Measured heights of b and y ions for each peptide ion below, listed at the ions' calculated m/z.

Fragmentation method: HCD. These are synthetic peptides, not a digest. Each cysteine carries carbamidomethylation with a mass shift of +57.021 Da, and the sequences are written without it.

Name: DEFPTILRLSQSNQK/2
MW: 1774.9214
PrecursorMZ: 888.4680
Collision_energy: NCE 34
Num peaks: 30
147.113 18 y1
245.077 100 b2
275.171 8 y2
389.214 9 y3
392.145 13 b3
476.246 14 y4
489.198 2 b4
590.246 1 b5
593.849 2 y10(2+)
604.305 3 y5
644.373 1 y11(2+)
691.337 6 y6
692.899 46 y12(2+)
766.433 14 y13(2+)
804.421 5 y7
815.415 2 b14(2+)
830.954 3 y14(2+)
960.522 11 y8
972.515 7 b8
1073.606 17 y9
1085.599 3 b9
1172.631 4 b10
1186.690 8 y10
1287.738 13 y11
1300.690 6 b11
1384.791 49 y12
1387.722 4 b12
1501.765 9 b13
1531.859 2 y13
1629.823 2 b14

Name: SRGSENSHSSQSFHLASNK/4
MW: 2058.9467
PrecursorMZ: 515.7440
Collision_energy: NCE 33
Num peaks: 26
147.113 100 y1
261.156 21 y2
335.188 32 y6(2+)
348.188 18 y3
419.225 55 y4
428.189 37 b8(2+)
448.221 13 y12(3+)
471.705 26 b9(2+)
510.222 66 b14(3+)
517.237 29 b5
532.309 68 y5
547.917 18 b15(3+)
559.783 21 y10(2+)
571.596 21 b16(3+)
579.250 32 b11(2+)
600.607 26 b17(3+)
606.279 18 y17(3+)
622.766 53 b12(2+)
631.279 45 b6
638.621 16 b18(3+)
669.368 21 y6
671.829 21 y12(2+)
696.300 45 b13(2+)
718.311 63 b7
764.830 13 b14(2+)
903.468 18 y8

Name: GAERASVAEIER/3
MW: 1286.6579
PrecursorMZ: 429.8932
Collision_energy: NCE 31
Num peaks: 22
129.066 12 b2
175.119 68 y1
209.126 4 y3(2+)
258.108 2 b3
286.643 9 b6(2+)
304.162 34 y2
309.166 2 y5(2+)
414.210 10 b4
417.246 87 y3
485.247 8 b5
515.786 10 y9(2+)
546.288 89 y4
572.279 60 b6
580.307 43 y10(2+)
615.826 1 y11(2+)
617.325 100 y5
671.347 55 b7
716.394 8 y6
742.384 19 b8
803.426 2 y7
871.427 8 b9
874.463 2 y8

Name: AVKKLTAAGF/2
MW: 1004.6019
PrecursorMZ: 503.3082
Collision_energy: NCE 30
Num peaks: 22
166.086 84 y1
171.113 35 b2
223.108 100 y2
294.145 18 y3
299.208 3 b3
356.739 5 b7(2+)
365.182 7 y4
392.258 10 b8(2+)
418.255 37 y8(2+)
420.769 14 b9(2+)
427.303 5 b4
466.230 5 y5
467.790 17 y9(2+)
540.387 12 b5
579.314 4 y6
641.434 10 b6
707.409 23 y7
712.472 21 b7
783.509 33 b8
835.504 55 y8
840.530 22 b9
934.572 2 y9

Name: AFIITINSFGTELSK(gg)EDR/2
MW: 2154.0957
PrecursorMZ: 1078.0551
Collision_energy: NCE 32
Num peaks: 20
175.119 14 y1
219.113 59 b2
290.146 7 y2
332.197 71 b3
419.188 7 y3
445.281 15 b4
546.329 20 b5
661.326 6 y4
748.358 22 y5
748.852 3 y12(2+)
861.442 17 y6
990.485 16 y7
1091.533 16 y8
1148.554 66 y9
1295.623 43 y10
1382.655 52 y11
1496.698 100 y12
1609.782 36 y13
1710.829 41 y14
1823.913 7 y15

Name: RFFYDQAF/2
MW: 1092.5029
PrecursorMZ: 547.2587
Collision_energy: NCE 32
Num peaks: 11
166.086 74 y1
237.123 17 y2
304.177 5 b2
307.658 2 b4(2+)
365.171 7 b5(2+)
451.245 33 b3
464.719 3 b7(2+)
614.309 33 b4
729.336 100 b5
857.394 73 b6
928.431 32 b7

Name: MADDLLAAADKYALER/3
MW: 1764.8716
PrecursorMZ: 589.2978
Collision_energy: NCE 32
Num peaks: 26
175.119 31 y1
203.085 43 b2
304.162 10 y2
318.112 10 b3
390.224 5 y6(2+)
417.246 10 y3
433.139 9 b4
447.738 5 y7(2+)
483.256 15 y8(2+)
488.283 23 y4
518.775 28 y9(2+)
546.223 4 b5
554.293 67 y10(2+)
610.835 60 y11(2+)
651.346 39 y5
667.377 33 y12(2+)
724.891 28 y13(2+)
779.441 39 y6
782.404 100 y14(2+)
801.381 2 b8
817.923 98 y15(2+)
894.468 35 y7
965.505 55 y8
1036.542 70 y9
1107.579 92 y10
1220.663 25 y11

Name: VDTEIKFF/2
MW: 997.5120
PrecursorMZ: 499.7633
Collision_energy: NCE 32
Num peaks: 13
166.086 41 y1
215.103 100 b2
313.155 33 y2
316.150 12 b3
392.716 9 y6(2+)
441.250 86 y3
445.193 7 b4
554.334 67 y4
558.277 4 b5
683.376 24 y5
784.424 53 y6
833.440 6 b7
899.451 51 y7

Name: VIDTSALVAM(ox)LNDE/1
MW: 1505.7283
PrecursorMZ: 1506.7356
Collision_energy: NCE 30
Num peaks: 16
213.160 6 b2
263.087 2 y2
328.187 6 b3
377.130 7 y3
429.234 8 b4
490.214 15 y4
516.266 3 b5
587.304 100 b6
637.250 10 y5
700.388 61 b7
708.287 13 y6
799.456 23 b8
807.355 5 y7
870.493 23 b9
920.439 3 y8
1017.529 10 b10

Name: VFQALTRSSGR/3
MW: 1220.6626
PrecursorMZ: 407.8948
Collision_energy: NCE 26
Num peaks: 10
175.119 1 y1
247.144 5 b2
332.180 2 y6(2+)
375.203 1 b3
388.722 6 y7(2+)
406.204 2 y4
424.241 30 y8(2+)
488.270 100 y9(2+)
561.804 69 y10(2+)
562.306 39 y5

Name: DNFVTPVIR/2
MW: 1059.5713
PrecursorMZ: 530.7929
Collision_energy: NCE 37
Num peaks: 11
175.119 20 y1
230.077 100 b2
242.666 4 y4(2+)
288.203 4 y2
293.190 2 y5(2+)
377.146 16 b3
387.271 3 y3
484.324 60 y4
585.372 97 y5
684.440 70 y6
831.509 35 y7